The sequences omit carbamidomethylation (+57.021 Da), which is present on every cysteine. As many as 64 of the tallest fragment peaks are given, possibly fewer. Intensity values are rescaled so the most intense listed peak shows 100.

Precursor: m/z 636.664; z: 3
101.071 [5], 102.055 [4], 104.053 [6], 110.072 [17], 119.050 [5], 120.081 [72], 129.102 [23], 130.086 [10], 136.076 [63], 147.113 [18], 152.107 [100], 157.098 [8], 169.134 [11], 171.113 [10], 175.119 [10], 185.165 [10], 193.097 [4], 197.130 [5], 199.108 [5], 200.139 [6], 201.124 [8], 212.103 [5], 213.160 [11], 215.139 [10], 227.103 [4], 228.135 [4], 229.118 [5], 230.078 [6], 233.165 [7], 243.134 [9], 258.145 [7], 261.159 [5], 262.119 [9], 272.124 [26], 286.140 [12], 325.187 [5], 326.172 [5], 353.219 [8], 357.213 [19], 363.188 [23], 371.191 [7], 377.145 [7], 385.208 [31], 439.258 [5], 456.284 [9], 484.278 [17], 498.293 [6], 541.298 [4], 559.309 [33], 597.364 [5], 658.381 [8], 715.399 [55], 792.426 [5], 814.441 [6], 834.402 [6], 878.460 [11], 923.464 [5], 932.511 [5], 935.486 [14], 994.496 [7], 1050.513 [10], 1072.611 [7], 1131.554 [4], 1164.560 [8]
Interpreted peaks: Imm-E 102.055 | Imm-F 120.081 | a2 129.102 | y1-17 130.086 | Imm-Y 136.076 | y1 147.113 | b2 157.098 | int. IV-28 185.165 | int. DI-28 201.124 | int. IV 213.160 | int. DI 229.118 | int. ND 230.078 | int. IF-28 233.165 | y2-18 258.145 | int. IF 261.159 | int. FN 262.119 | b3 272.124 | int. GDI 286.140 | int. GVK(+68.03) 353.219 | a4 357.213 | y3 363.188 | int. FND 377.145 | b4 385.208 | a5 456.284 | b5 484.278 | y4-18 541.298 | y4 559.309 | b6 597.364 | y5 658.381 | y6 715.399 | y7 878.460 | y8 935.486 | y9 1050.513 | y10 1164.560
Assignment: VGDIVIFNDGYGVK(+68.03)SEK (almost certain, 99%)
Modifications: crotonylation on K14; Theoretical neutral mass: 1906.9676 Da; Share of listed intensity explained: 66%; Bond coverage: 14 of 16; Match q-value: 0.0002; Source protein: Co-chaperonin GroES (groES, P0A6G1); Location: 61-77; Taxon: Escherichia coli; Precursor neutral mass: 1906.970 Da

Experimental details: Organism: Escherichia coli. The study asks whether lysine crotonylation occurs in Escherichia coli and how the crotonyltransferase YjgM affects polymyxin resistance through crotonylation of PmrA. Crotonylated peptides were enriched from whole-cell protein digests and analysed by LC-MS/MS. Only one wild-type run is deposited here. Conditions of this sample: material: whole-cell protein; genotype: wild type; extract: crotonyl-lysine peptide enrichment. Proteolysis was carried out with trypsin. Spectra from Q Exactive, fragmentation method HCD.